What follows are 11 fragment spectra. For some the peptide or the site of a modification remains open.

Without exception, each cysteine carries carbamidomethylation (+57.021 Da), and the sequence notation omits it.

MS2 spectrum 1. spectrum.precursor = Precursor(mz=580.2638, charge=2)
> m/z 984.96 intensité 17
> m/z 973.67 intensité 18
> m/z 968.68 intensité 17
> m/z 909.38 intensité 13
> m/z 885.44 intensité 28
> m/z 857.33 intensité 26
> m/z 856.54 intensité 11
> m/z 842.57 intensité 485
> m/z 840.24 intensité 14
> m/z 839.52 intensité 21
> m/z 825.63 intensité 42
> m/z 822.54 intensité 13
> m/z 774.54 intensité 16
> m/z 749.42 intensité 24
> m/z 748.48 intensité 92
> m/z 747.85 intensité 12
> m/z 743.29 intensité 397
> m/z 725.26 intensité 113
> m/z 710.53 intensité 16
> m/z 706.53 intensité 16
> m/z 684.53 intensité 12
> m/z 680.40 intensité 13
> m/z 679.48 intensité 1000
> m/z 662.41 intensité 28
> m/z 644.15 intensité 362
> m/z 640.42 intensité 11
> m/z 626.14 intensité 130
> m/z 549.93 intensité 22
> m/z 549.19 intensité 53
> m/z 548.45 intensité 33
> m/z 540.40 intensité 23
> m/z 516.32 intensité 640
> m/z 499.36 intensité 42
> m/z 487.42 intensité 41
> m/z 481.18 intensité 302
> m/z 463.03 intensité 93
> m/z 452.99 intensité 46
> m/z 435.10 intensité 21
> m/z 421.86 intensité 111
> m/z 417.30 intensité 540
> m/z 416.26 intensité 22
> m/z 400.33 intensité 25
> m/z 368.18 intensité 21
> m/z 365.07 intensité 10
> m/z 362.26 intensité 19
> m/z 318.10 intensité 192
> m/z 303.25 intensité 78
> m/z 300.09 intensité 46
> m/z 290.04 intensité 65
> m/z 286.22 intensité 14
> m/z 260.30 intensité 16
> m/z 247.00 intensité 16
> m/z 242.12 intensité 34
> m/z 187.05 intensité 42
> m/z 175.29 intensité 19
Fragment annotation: 303.25 y2, 417.30 y3, 516.32 y4, 679.48 y5, 842.57 y6, 421.86 y6++, 487.42 y7++, 187.05 b2, 318.10 b3, 481.18 b4, 644.15 b5, 743.29 b6, 857.33 b7, 400.33 y3-NH3, 499.36 y4-NH3, 662.41 y5-NH3, 300.09 b3-H2O, 626.14 b5-H2O, 725.26 b6-H2O, 290.04 a3, 680.40 y5 isotope
Proposed peptides: {"[Acetyl]-SGMYYVNQR": "fairly confident"}
Protein's organism: Bacillus subtilis
Observed mass: 1158.513 Da

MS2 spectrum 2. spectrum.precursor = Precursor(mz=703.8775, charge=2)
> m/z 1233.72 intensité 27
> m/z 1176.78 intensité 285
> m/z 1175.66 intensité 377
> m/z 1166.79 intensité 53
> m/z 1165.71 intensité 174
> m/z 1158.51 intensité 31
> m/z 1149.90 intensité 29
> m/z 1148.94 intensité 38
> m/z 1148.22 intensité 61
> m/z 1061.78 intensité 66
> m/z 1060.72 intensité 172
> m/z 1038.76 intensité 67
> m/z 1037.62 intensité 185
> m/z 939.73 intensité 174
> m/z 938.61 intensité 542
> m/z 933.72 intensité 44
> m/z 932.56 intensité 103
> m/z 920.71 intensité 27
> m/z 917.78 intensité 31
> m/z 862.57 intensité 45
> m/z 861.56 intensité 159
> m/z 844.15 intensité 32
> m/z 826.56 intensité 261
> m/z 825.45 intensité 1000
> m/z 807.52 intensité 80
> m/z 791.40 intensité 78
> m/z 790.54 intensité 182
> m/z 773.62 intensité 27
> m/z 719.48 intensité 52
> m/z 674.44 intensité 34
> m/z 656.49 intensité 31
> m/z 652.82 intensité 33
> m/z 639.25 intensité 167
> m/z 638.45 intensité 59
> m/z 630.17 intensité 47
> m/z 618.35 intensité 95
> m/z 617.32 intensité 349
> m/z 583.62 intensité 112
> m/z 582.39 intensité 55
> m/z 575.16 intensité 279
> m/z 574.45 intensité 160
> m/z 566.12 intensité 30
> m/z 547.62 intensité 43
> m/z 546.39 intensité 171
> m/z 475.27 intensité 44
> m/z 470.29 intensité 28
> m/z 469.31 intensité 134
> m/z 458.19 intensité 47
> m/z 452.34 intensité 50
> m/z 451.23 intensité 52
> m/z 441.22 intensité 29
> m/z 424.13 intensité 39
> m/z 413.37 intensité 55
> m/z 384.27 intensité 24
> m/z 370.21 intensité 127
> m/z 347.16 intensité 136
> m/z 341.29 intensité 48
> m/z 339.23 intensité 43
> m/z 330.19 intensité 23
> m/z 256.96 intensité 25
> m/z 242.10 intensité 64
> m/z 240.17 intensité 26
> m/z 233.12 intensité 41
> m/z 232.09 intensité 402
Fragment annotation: 232.09 y2, 347.16 y3, 475.27 y4, 546.39 y5, 617.32 y6, 825.45 y8, 413.37 y8++, 938.61 y9, 1037.62 y10, 1165.71 y11, 583.62 y11++, 242.10 b2, 370.21 b3, 469.31 b4, 582.39 b5, 719.48 b6, 790.54 b7, 861.56 b8, 932.56 b9, 1060.72 b10, 1175.66 b11, 330.19 y3-NH3, 451.23 b4-H2O, 773.62 b7-NH3, 470.29 b4 isotope, 618.35 y6 isotope, 791.40 b7 isotope, 826.56 y8 isotope, 862.57 b8 isotope, 933.72 b9 isotope, 939.73 y9 isotope, 1038.76 y10 isotope, 1061.78 b10 isotope, 1166.79 y11 isotope, 1176.78 b11 isotope
Proposed peptides: {"IQQVIHAAAQN[Deamidated]GR": "confident"}
Protein's organism: Bacillus subtilis
Observed mass: 1405.740 Da

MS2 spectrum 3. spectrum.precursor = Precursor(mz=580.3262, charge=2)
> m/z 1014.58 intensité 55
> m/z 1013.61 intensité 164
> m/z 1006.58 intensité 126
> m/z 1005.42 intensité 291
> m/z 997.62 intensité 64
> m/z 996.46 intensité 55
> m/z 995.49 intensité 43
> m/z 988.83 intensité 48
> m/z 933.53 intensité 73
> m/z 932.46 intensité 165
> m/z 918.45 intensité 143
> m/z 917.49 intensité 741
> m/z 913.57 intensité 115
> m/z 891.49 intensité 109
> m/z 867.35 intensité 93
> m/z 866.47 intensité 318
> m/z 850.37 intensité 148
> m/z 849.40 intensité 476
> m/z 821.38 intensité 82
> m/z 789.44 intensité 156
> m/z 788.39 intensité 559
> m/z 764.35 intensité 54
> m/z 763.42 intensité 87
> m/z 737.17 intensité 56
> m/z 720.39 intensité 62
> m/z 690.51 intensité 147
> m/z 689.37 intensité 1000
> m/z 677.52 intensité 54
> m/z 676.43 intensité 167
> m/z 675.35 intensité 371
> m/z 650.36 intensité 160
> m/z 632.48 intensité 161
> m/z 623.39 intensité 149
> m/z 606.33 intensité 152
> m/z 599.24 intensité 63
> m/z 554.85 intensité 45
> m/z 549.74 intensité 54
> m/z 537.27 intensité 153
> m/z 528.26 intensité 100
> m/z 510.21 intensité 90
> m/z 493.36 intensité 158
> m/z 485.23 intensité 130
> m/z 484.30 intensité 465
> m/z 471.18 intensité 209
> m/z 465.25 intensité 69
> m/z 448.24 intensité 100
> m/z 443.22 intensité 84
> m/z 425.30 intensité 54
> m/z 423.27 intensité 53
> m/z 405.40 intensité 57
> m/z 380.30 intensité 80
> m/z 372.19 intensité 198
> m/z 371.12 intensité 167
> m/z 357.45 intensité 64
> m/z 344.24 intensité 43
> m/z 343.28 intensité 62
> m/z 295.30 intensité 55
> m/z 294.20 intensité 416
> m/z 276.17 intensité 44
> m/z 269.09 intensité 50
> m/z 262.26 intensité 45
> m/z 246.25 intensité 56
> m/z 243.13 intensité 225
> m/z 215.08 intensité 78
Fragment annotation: 294.20 y2, 423.27 y3, 537.27 y4, 650.36 y5, 763.42 y6, 891.49 y7, 1005.42 y8, 510.21 b4, 623.39 b5, 866.47 b7, 1013.61 b8, 276.17 y2-H2O, 380.30 b3-NH3, 493.36 b4-NH3, 606.33 b5-NH3, 720.39 b6-NH3, 849.40 b7-NH3, 995.49 b8-H2O, 996.46 b8-NH3, 764.35 y6 isotope, 850.37 b7-NH3 isotope, 867.35 b7 isotope, 1006.58 y8 isotope, 1014.58 b8 isotope
Proposed peptides: {"[Delta:H(2)C(2)]-KNQLINEFK": "leaning"}
Observed mass: 1158.638 Da

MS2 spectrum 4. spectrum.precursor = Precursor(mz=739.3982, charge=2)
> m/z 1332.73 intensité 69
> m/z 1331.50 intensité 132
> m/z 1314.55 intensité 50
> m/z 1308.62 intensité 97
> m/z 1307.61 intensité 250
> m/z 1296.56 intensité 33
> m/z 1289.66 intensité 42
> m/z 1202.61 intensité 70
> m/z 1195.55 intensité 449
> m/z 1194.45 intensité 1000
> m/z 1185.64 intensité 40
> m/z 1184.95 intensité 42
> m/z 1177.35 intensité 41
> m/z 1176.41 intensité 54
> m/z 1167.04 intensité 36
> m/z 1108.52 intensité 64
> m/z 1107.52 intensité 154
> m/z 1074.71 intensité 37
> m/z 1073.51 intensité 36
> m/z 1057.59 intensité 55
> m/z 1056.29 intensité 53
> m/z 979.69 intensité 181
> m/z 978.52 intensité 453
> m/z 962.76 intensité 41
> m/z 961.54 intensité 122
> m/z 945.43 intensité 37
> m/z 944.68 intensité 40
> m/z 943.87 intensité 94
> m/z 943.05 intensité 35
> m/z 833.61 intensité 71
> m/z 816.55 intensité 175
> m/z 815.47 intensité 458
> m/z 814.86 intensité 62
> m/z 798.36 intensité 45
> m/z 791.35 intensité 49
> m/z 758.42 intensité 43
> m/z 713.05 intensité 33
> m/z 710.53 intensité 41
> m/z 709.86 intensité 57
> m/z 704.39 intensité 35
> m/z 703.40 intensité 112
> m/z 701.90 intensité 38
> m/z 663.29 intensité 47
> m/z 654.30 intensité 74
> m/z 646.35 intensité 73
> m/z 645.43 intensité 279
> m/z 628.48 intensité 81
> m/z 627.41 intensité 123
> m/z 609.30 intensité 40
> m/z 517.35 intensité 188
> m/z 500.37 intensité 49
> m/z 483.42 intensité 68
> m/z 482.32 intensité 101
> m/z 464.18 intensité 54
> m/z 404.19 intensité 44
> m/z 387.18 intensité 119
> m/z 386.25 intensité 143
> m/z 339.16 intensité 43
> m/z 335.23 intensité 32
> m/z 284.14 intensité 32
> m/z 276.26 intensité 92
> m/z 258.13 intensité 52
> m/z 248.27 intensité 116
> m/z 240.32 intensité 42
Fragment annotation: 276.26 y2, 404.19 y3, 517.35 y4, 758.42 y6, 815.47 y7, 978.52 y8, 1107.52 y9, 1194.45 y10, 1307.61 y11, 284.14 b2, 663.29 b5, 833.61 b7, 961.54 b8, 1074.71 b9, 1202.61 b10, 1331.50 b11, 258.13 y2-H2O, 386.25 y3-H2O, 627.41 y5-H2O, 798.36 y7-NH3, 1289.66 y11-H2O, 482.32 b4-H2O, 703.40 b6-NH3, 1057.59 b9-NH3, 1185.64 b10-NH3, 1314.55 b11-NH3, 645.43 y5 or b5-H2O, 704.39 b6-NH3 isotope, 816.55 y7 isotope, 979.69 y8 isotope, 1108.52 y9 isotope, 1195.55 y10 isotope, 1308.62 y11 isotope
Proposed peptides: {"[Acetyl]-KLSEYGLQLQEK": "fairly confident"}
Protein's organism: Bacillus subtilis
Observed mass: 1476.782 Da

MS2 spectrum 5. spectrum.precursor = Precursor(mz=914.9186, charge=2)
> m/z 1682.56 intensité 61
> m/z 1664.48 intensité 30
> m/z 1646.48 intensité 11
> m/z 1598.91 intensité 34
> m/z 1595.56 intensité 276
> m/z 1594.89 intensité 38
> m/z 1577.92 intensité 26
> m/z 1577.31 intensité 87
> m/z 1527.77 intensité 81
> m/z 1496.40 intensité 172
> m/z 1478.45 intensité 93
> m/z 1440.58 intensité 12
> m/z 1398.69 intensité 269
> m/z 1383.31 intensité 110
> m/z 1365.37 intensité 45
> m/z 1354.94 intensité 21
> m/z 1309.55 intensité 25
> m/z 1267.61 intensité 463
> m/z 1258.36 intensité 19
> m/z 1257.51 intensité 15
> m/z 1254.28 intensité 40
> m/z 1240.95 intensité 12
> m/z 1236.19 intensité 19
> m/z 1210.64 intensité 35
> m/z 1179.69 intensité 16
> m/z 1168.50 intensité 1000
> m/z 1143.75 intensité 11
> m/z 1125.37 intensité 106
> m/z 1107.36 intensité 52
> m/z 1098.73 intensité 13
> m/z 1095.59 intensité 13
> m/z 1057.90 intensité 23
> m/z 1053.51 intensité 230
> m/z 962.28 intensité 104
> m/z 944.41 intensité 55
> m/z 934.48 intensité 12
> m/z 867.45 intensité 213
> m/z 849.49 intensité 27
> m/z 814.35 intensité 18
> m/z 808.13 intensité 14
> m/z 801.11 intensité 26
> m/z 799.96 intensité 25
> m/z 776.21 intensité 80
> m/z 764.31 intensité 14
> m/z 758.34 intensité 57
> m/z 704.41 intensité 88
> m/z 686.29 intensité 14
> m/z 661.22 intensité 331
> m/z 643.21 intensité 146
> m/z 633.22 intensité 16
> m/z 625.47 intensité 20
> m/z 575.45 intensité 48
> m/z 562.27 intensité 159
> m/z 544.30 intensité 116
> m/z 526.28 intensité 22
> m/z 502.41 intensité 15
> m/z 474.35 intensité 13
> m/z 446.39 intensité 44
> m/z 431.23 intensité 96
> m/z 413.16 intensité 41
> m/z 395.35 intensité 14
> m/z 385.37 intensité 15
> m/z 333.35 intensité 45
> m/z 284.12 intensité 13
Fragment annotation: 333.35 y3, 446.39 y4, 575.45 y5, 704.41 y6, 867.45 y7, 1053.51 y8, 1168.50 y9, 1267.61 y10, 1398.69 y11, 1527.77 y12, 1598.91 y13, 799.96 y13++, 431.23 b4, 562.27 b5, 661.22 b6, 776.21 b7, 962.28 b8, 1125.37 b9, 1254.28 b10, 1383.31 b11, 1496.40 b12, 1595.56 b13, 1682.56 b14, 849.49 y7-H2O, 625.47 y10-H2O++, 413.16 b4-H2O, 544.30 b5-H2O, 643.21 b6-H2O, 758.34 b7-H2O, 944.41 b8-H2O, 1107.36 b9-H2O, 1365.37 b11-H2O, 1478.45 b12-H2O
Proposed peptides: {"[Acetyl]-TSAEMVDWYEELVSK": "leaning"}
Observed mass: 1827.823 Da

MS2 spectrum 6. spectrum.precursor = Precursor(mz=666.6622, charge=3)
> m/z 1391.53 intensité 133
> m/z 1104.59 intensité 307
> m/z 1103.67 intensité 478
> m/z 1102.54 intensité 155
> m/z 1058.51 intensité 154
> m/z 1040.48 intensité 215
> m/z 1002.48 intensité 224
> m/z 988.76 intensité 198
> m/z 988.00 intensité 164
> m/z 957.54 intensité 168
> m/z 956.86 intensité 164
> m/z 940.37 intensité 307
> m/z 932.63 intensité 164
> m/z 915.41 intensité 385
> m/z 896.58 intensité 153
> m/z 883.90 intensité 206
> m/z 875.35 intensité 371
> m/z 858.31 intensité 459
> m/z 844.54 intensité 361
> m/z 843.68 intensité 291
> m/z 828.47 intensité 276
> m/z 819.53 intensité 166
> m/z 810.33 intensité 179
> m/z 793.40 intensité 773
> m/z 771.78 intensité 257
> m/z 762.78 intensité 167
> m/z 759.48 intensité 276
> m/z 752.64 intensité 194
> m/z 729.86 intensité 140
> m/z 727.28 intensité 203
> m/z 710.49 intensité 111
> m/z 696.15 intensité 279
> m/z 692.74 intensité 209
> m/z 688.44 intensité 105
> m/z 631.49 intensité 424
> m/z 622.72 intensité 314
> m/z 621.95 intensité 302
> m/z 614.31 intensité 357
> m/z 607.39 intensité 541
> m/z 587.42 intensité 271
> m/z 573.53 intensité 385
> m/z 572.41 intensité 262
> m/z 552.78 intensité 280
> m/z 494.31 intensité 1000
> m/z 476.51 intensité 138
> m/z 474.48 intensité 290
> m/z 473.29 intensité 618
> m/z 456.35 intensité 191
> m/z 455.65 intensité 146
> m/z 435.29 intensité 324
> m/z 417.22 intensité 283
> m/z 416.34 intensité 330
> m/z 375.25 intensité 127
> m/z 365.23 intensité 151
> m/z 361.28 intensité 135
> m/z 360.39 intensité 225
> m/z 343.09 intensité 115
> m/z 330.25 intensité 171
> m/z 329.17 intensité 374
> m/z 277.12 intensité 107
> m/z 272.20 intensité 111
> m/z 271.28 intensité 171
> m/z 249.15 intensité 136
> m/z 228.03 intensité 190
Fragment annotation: 365.23 y3, 494.31 y4, 607.39 y5, 793.40 y7, 940.37 y8, 692.74 y12++, 771.78 y14++, 343.09 b3, 456.35 b4, 614.31 b6, 727.28 b7, 957.54 b9, 1058.51 b10, 1391.53 b13, 819.53 y15-H2O++, 710.49 b7-NH3, 828.47 b8 or y15++
Proposed peptides: {"VN[Deamidated]QIGTLTETFDAIEM[Oxidation]AK": "leaning", "VNQ[Deamidated]IGTLTETFDAIEM[Oxidation]AK": "doubtful"}
Too few site-determining ions to place the modification firmly.
Protein's organism: Bacillus subtilis
Observed mass: 1996.965 Da

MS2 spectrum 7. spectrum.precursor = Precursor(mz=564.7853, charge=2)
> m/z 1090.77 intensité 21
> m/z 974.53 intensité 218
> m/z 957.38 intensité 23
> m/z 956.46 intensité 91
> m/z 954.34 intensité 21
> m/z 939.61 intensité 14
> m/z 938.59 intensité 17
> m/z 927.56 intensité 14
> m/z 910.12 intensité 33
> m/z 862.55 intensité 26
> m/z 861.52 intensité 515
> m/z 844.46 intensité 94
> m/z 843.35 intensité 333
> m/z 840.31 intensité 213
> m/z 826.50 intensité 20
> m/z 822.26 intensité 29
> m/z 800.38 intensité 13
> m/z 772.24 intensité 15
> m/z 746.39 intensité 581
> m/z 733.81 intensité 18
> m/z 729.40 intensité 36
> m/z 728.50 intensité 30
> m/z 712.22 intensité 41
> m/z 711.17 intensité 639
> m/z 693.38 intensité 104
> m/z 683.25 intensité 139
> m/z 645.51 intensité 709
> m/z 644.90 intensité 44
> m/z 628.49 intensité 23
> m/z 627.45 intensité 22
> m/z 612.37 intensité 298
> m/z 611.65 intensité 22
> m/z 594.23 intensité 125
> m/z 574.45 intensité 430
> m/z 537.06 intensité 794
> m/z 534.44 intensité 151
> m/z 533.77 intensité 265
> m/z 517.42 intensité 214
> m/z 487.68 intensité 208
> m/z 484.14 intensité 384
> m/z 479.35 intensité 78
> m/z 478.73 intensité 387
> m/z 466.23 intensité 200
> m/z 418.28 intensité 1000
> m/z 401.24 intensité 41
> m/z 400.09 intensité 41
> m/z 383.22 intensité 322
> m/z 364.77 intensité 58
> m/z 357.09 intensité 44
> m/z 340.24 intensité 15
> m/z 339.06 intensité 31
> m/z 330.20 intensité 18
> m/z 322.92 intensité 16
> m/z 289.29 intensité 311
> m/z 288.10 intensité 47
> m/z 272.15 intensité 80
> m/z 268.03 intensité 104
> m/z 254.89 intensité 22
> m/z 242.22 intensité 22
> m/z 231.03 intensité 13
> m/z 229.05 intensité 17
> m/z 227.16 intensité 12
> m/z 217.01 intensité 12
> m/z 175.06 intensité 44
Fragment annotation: 175.06 y1, 289.29 y2, 418.28 y3, 517.42 y4, 574.45 y5, 645.51 y6, 746.39 y7, 861.52 y8, 974.53 y9, 487.68 y9++, 268.03 b3, 383.22 b4, 484.14 b5, 612.37 b7, 840.31 b9, 954.34 b10, 272.15 y2-NH3, 401.24 y3-NH3, 627.45 y6-H2O, 628.49 y6-NH3, 728.50 y7-H2O, 729.40 y7-NH3, 956.46 y9-H2O, 466.23 b5-H2O, 594.23 b7-H2O, 693.38 b8-H2O, 862.55 y8 isotope, 957.38 y9-H2O isotope
Proposed peptides: {"[Delta:H(2)C(2)]-GALDTAGVENR": "fairly confident"}
Protein's organism: Bacillus subtilis
Observed mass: 1127.556 Da

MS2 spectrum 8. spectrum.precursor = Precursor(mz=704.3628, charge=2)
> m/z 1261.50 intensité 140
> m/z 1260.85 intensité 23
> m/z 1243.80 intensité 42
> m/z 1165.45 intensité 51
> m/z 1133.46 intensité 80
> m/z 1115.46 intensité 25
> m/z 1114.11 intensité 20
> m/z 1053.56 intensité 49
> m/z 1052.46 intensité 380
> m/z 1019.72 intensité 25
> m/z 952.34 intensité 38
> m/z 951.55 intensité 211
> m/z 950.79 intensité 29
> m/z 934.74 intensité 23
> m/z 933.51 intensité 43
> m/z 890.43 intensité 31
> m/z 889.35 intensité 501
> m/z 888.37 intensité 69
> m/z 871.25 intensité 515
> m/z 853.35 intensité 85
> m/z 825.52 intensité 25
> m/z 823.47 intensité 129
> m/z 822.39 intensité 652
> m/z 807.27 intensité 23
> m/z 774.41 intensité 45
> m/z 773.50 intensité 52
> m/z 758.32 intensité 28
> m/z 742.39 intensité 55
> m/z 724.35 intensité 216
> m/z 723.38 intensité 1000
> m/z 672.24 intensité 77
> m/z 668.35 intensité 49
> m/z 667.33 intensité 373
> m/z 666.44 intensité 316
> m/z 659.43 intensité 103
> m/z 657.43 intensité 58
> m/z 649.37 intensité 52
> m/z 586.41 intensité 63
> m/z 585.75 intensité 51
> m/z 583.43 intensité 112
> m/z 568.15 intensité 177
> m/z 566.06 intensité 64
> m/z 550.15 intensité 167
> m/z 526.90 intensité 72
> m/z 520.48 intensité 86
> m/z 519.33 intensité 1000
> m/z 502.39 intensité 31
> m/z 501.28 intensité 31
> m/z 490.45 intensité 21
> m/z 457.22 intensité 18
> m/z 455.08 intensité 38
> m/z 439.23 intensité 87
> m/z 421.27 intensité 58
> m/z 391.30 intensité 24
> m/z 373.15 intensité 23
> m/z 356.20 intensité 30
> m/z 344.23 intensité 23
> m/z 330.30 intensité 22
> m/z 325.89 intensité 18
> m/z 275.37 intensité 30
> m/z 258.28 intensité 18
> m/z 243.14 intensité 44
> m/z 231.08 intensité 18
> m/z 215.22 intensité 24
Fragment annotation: 275.37 y2, 519.33 y4, 666.44 y5, 723.38 y6, 822.39 y7, 951.55 y8, 1052.46 y9, 526.90 y9++, 1165.45 y10, 583.43 y10++, 243.14 b2, 356.20 b3, 457.22 b4, 586.41 b5, 742.39 b7, 889.35 b8, 1133.46 b10, 1261.50 b11, 258.28 y2-NH3, 501.28 y4-H2O, 649.37 y5-NH3, 933.51 y8-H2O, 439.23 b4-H2O, 568.15 b5-H2O, 667.33 b6-H2O, 1115.46 b10-H2O, 215.22 a2, 657.43 a6, 520.48 y4 isotope, 823.47 y7 isotope, 890.43 b8 isotope, 1053.56 y9 isotope
Proposed peptides: {"ELLTQ[Deamidated]VGM[Oxidation]PFQK": "confident"}
Protein's organism: Bacillus subtilis
Observed mass: 1406.711 Da

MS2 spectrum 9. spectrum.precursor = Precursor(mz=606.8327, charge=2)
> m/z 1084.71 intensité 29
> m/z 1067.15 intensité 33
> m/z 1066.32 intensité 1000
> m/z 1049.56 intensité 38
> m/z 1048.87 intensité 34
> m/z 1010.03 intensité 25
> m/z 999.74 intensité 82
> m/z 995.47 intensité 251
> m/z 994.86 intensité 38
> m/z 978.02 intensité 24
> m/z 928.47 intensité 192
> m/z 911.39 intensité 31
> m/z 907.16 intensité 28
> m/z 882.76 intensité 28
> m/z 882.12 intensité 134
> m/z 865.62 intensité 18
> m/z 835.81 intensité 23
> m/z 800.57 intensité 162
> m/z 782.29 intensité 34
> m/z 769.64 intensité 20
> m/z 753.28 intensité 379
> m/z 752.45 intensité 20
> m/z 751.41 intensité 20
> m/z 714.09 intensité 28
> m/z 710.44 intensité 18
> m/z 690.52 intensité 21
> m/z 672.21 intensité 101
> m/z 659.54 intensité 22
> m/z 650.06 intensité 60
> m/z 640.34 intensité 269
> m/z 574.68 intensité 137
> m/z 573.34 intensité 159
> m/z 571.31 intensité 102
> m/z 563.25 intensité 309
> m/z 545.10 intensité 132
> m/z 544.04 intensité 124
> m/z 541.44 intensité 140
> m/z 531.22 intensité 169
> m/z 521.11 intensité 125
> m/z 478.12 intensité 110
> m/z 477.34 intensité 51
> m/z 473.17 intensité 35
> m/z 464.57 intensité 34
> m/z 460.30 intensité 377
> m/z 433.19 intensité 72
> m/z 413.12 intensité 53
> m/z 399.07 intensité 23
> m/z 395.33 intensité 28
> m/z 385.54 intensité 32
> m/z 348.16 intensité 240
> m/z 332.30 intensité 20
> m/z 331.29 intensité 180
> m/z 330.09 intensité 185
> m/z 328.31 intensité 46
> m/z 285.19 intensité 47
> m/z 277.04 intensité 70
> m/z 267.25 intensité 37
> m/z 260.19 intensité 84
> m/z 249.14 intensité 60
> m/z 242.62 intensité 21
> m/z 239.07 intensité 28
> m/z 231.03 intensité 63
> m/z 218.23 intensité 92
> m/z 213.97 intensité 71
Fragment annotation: 218.23 y2, 460.30 y4, 573.34 y5, 672.21 y6, 800.57 y7, 928.47 y8, 999.74 y9, 213.97 b2, 285.19 b3, 413.12 b4, 541.44 b5, 640.34 b6, 753.28 b7, 995.47 b9, 1066.32 b10, 267.25 b3-H2O, 395.33 b4-H2O, 1049.56 b10-NH3, 1067.15 b10 isotope
Proposed peptides: {"[Formyl]-GQAQQVIELAK": "fairly confident"}
Protein's organism: Bacillus subtilis
Observed mass: 1211.651 Da

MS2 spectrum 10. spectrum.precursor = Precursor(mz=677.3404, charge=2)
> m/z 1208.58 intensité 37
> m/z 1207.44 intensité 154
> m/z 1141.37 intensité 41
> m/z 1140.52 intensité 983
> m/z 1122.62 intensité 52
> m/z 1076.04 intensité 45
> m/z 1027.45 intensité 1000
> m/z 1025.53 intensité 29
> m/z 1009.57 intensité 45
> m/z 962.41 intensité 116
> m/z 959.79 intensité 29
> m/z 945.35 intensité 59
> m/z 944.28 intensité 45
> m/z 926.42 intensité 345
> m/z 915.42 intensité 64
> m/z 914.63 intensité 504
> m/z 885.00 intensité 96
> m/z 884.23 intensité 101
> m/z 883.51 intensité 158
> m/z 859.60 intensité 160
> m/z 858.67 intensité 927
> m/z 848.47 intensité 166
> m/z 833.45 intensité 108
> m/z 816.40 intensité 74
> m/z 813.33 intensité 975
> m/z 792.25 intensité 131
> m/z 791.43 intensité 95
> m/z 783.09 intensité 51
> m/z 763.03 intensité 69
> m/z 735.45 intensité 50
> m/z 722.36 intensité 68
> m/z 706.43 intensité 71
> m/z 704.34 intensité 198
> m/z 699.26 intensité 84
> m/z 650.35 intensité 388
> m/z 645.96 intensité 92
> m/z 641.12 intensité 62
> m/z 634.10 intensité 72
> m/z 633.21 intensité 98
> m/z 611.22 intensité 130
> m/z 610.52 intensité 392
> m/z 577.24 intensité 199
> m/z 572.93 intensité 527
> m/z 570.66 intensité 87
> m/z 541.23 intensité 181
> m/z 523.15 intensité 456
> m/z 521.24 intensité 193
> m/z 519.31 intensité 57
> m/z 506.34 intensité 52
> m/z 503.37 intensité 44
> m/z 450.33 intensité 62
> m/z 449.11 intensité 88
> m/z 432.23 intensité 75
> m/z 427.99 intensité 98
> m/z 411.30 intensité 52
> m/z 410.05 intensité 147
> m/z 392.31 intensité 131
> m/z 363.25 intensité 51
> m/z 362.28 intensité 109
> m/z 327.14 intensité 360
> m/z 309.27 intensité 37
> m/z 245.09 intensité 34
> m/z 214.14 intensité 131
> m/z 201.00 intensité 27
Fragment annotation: 392.31 y3, 521.24 y4, 650.35 y5, 813.33 y6, 926.42 y7, 1027.45 y8, 1140.52 y9, 570.66 y9++, 214.14 b2, 327.14 b3, 541.23 b5, 704.34 b6, 833.45 b7, 962.41 b8, 1207.44 b10, 633.21 y5-NH3, 1009.57 y8-H2O, 1122.62 y9-H2O, 309.27 b3-H2O, 816.40 b7-NH3, 945.35 b8-NH3, 1141.37 y9 isotope, 1208.58 b10 isotope
Proposed peptides: {"NVITLYQ[Deamidated]ENMK": "confident"}
Protein's organism: Bacillus subtilis
Observed mass: 1352.666 Da

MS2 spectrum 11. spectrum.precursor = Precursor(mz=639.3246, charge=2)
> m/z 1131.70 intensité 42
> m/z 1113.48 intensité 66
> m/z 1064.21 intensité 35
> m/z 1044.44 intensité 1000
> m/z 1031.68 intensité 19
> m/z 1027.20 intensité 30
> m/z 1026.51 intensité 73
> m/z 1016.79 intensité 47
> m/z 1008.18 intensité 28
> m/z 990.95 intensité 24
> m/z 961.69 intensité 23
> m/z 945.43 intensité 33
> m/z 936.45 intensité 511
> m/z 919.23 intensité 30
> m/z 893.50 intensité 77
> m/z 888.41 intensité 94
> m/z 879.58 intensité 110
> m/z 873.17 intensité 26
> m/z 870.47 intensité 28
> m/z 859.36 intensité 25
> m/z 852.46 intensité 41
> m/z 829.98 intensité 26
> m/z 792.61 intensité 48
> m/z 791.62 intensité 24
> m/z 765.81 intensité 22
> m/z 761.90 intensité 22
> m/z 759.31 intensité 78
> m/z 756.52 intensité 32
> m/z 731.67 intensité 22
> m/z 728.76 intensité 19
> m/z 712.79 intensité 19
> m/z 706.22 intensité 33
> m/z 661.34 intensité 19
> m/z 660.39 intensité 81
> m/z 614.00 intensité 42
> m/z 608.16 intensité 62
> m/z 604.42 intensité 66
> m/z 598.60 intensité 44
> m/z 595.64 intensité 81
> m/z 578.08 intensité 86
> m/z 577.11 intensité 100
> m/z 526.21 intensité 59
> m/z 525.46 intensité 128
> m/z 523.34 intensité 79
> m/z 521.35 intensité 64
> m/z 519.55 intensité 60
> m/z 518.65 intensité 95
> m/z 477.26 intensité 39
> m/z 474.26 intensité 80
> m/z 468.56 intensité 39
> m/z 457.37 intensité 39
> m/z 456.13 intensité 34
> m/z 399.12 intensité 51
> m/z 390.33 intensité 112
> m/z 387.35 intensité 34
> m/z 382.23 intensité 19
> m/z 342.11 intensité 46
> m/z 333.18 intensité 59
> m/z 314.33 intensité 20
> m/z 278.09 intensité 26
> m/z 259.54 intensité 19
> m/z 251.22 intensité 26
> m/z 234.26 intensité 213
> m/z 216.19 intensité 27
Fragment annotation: 234.26 y2, 333.18 y3, 390.33 y4, 879.58 y8, 936.45 y9, 525.46 y10++, 342.11 b3, 399.12 b4, 660.39 b6, 759.31 b7, 888.41 b8, 945.43 b9, 1044.44 b10, 1131.70 b11, 216.19 y2-H2O, 870.47 b8-H2O, 1026.51 b10-H2O, 1113.48 b11-H2O, 314.33 a3, 661.34 b6 isotope
Proposed peptides: {"[Formyl]-SLLGNM[Oxidation]VEGVSK": "fairly confident"}
Protein's organism: Bacillus subtilis
Observed mass: 1276.635 Da

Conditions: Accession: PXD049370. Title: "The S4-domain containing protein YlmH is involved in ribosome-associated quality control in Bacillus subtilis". The sample under study is from Bacillus subtilis subsp. subtilis str. 168. The proteins had been digested by trypsin. For these measurements the instrument was Q Exactive Plus. Fragment masses are of low resolution, good to about 0.5 m/z.